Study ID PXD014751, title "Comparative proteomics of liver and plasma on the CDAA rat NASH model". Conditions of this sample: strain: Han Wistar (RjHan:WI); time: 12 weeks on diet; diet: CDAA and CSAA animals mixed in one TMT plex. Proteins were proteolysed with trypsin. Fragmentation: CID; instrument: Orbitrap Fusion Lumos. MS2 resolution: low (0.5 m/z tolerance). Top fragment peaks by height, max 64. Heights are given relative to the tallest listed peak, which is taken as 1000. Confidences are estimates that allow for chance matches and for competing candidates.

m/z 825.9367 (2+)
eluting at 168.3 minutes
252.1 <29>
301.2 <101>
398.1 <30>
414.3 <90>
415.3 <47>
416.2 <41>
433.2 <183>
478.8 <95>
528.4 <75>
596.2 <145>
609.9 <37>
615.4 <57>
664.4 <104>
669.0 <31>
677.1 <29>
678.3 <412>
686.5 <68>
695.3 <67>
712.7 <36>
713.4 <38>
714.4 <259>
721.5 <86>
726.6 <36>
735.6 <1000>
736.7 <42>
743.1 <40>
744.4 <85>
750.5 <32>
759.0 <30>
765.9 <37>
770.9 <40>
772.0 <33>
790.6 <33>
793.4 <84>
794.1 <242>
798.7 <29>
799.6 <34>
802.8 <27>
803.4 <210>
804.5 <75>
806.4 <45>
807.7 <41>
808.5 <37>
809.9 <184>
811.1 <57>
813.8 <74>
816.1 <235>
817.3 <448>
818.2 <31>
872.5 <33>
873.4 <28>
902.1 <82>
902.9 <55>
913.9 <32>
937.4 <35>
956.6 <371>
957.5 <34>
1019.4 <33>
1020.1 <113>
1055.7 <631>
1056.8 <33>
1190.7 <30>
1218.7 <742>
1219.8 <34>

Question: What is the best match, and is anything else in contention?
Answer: {"(+229.16)-ALSNVIEVYHNY": "99%"}

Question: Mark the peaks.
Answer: 735.6 -> b11^2+; 1218.7 -> b9; 1055.7 -> b8; 817.3 -> precursor-18^2+; 678.3 -> b10^2+; 956.6 -> b7; 714.4 -> b5; 433.2 -> y3; 596.2 -> y4; 301.2 -> b1; 414.3 -> b2; 686.5 -> a5; 695.3 -> y5; 615.4 -> b4; 806.4 -> y6-18; 937.4 -> y7; 799.6 -> a6; 1219.8 -> b9 13C; 957.5 -> b7 13C; 1056.8 -> b8 13C; 1019.4 -> y8-17; 1190.7 -> a9

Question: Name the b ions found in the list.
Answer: b1, b2, b4, b5, b7, b8, b9, b10 and b11.

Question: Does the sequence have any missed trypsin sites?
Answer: The peptide contains none.

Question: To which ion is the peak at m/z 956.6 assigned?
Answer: The peak at m/z 956.6 is b7: the first 7 residues (ALSNVIE), charge 1+.

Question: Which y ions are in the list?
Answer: y3, y4, y5 and y7.